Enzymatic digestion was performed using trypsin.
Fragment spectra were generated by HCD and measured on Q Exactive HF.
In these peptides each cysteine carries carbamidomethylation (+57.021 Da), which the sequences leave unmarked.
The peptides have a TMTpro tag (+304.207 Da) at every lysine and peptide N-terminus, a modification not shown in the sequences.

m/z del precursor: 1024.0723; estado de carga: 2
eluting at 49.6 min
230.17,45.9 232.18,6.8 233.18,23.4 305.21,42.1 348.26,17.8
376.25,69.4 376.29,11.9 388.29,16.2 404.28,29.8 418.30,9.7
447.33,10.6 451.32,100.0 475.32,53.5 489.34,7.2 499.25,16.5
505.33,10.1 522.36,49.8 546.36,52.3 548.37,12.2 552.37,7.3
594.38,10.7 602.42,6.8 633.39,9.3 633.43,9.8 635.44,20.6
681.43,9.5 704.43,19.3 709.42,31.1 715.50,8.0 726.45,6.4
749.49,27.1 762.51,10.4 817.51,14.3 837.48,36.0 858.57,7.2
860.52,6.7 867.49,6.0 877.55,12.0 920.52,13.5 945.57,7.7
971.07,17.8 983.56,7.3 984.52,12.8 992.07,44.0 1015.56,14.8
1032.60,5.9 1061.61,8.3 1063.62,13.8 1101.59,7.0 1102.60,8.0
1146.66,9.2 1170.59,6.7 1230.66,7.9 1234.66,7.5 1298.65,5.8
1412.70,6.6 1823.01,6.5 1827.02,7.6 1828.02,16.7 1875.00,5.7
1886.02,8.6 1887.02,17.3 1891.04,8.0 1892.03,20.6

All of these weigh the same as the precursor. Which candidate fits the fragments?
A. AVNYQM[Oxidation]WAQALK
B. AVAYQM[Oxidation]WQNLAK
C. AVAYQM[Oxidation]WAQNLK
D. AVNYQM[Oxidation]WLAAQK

B; AVAYQM[Oxidation]WQNLAK. Matches among the b and y ions: 5 for A, 15 for B, 10 for C and 3 for D.

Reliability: 0.99
Fragment matches: 451.32 y1, 522.36 y2, 635.44 y3, 749.49 y4, 877.55 y5, 1063.62 y6, 376.25 b1, 475.32 b2, 546.36 b3, 709.42 b4, 837.48 b5, 984.52 b6, 1170.59 b7, 1298.65 b8, 1412.70 b9, 505.33 y2-NH3, 860.52 y5-NH3, 1146.66 y7-CH4SO, 920.52 b6-CH4SO, 1234.66 b8-CH4SO, 348.26 a1, 447.33 a2, 681.43 a4, 992.07 precursor-CH4SO++, 1015.56 precursor-NH3++, 305.21 whole tag